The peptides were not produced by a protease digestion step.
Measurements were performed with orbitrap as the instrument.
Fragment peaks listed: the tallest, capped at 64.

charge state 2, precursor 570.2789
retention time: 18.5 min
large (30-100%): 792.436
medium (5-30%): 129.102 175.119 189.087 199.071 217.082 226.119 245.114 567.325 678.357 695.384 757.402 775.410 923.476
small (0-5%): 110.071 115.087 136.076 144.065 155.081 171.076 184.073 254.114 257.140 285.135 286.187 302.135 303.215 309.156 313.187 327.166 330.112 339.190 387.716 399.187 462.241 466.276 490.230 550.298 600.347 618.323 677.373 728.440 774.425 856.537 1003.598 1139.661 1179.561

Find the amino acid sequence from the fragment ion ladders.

Neutral precursor mass: 1138.543 Da, from m/z 570.2789 at charge 2+.

y-ion series, C-terminus onward, starting at 19.018 (water plus a proton):
y1 175.119: +156.101 = R
y2 303.215: +128.096 = K
y3 466.276: +163.061 = Y
y4 567.325: +101.049 = T
y5 695.384: +128.059 = Q
y6 792.436: +97.052 = P
y7 923.476: +131.040 = M
MH+ - last y ion: 216.07 = possibly C + L/I, or D + T, or E + S

These singly charged ions give only part of the sequence: {216.07}MPQTYKR.

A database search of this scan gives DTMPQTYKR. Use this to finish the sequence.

The gap of 216.07 is DT, calculated 216.075.
Total: 1138.544 Da calculated, 1138.543 Da from the precursor.

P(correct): 99%
Fragment assignments: immonium Y = 136.076; y1 = 175.119; a2 = 189.087; b2-H2O = 199.071; b2 = 217.082; internal PQ = 226.119; y2-NH3 = 286.187; y2 = 303.215; internal PQT-H2O = 309.156; internal PQT = 327.166; b3-H2O = 330.112; y5-H2O++ = 339.190; y6-H2O++ = 387.716; y7++ = 462.241; y3 = 466.276; internal PQTY = 490.230; y4-NH3 = 550.298; y4 = 567.325; internal PQTYK = 618.323; y5-H2O = 677.373; y5-NH3 = 678.357; y5 = 695.384; y6-H2O = 774.425; y6-NH3 = 775.410; y6 = 792.436; y7 = 923.476